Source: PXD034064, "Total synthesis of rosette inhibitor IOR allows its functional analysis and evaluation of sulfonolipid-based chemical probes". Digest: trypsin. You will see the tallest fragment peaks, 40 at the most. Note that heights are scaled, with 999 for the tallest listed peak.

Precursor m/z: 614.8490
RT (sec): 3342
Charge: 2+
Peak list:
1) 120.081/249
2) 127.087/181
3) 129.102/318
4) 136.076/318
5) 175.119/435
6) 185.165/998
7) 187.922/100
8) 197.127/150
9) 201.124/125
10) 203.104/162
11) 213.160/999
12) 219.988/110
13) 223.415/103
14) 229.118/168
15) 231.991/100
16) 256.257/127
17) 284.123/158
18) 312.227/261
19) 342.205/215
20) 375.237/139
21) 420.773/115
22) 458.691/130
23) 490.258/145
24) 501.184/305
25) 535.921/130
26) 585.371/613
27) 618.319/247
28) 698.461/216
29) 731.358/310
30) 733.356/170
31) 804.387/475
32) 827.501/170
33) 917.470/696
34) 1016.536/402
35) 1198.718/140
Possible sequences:
  VLVLADQDISR, probability 99%
Modifications: none
Calculated monoisotopic mass: 1227.6823 Da
Explained intensity: 54%
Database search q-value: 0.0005
Protein's organism: Salpingoeca rosetta
Measured neutral mass: 1227.683 Da
Order taken from the database: V1-L2, I9-S10
What each peak is: 175.119 y(1); 375.237 y(3); 490.258 y(4); 618.319 y(5); 733.356 y(6); 804.387 y(7); 917.470 y(8); 1016.536 y(9); 213.160 b(2); 312.227 b(3); 185.165 a(2); 201.124 internal IS; 229.118 internal DI